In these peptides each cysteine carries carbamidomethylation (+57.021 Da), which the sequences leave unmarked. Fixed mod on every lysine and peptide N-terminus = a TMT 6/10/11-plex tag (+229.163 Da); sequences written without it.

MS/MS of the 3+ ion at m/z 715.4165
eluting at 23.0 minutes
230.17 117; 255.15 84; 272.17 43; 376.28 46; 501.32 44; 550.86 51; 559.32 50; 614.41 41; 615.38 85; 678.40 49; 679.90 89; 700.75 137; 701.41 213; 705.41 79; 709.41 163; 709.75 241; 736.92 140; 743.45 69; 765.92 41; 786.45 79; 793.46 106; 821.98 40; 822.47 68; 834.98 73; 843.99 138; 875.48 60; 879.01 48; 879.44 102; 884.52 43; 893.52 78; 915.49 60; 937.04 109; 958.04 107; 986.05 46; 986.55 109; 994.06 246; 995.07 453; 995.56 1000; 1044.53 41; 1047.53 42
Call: GTLLEKEENITVSPR
ID confidence: 99%
Runners-up: none found
Elemental formula: C88[13C]8H164N22[15N]2O30 | Calculated mass: 2143.2254 Da | Precursor error: +1.0 ppm | Intensity explained: 48% | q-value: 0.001
Assignments: 272.17 [y2+ +PR], 559.32 [y5+ +TVS], 786.45 [y7+ +NI], 915.49 [y8+ +E], 1044.53 [y9+ +E], 701.41 [y10++ +K], 765.92 [y11++ +E], 822.47 [y12++ +L], 879.01 [y13++ +L], 501.32 [b3+ +GTL], 614.41 [b4+ +L], 743.45 [b5+ +E], 550.86 [b6++ +K], 615.38 [b7++ +E], 679.90 [b8++ +E], 736.92 [b9++ +N], 793.46 [b10++ +I], 843.99 [b11++ +T], 893.52 [b12++ +V], 937.04 [b13++ +S], 255.15 [y2-NH3+], 834.98 [b11-H2O++], 884.52 [b12-H2O++], 709.41 [prec-H2O+++], 709.75 [prec-NH3+++], 230.17 [cleaved tag]

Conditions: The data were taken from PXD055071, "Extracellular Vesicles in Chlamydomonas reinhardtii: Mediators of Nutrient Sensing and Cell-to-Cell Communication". The sample is from Chlamydomonas reinhardtii. Conditions of this sample: material: extracellular vesicles from culture medium. Digestion: trypsin. Run on Orbitrap Fusion, fragmented with HCD.